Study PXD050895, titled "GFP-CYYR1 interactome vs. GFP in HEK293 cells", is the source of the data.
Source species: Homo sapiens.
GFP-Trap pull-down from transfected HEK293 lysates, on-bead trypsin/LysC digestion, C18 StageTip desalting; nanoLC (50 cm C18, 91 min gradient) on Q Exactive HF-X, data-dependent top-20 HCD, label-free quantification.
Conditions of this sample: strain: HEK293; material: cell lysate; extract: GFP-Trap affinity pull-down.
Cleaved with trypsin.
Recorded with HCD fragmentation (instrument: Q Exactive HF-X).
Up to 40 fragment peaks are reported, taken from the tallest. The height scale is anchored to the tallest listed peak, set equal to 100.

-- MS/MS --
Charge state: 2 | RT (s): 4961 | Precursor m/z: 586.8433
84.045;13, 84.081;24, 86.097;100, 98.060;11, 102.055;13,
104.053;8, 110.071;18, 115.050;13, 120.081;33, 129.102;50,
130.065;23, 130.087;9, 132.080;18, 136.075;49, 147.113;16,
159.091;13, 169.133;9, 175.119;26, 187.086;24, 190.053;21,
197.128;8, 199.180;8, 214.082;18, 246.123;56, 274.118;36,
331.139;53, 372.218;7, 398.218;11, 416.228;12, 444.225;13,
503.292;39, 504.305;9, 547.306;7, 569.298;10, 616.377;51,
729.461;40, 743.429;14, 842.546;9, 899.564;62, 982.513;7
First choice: SWGLILGTLGR (almost certain)
Mods: none; Chemical formula: C54H89N15O14; Precursor error: +0.6 ppm; Share of listed intensity explained: 53%; Bond coverage: 6 of 10; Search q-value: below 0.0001; Protein match: 2-(3-amino-3-carboxypropyl)histidine synthase subunit 1 (DPH1, Q9BZG8); Residues: 284-294; Observed mass: 1171.672 Da; Order not fixed by the main ion series: S1-W2, G7-G10
Matched peaks: y1 175.12 | y5 503.29 | y6 616.38 | y7 729.46 | y8 842.55 | y9 899.56 | b2 274.12 | b3 331.14 | b4 444.23 | a2 246.12 | a4 416.23 | imm. L/I 86.10 | imm. W 159.09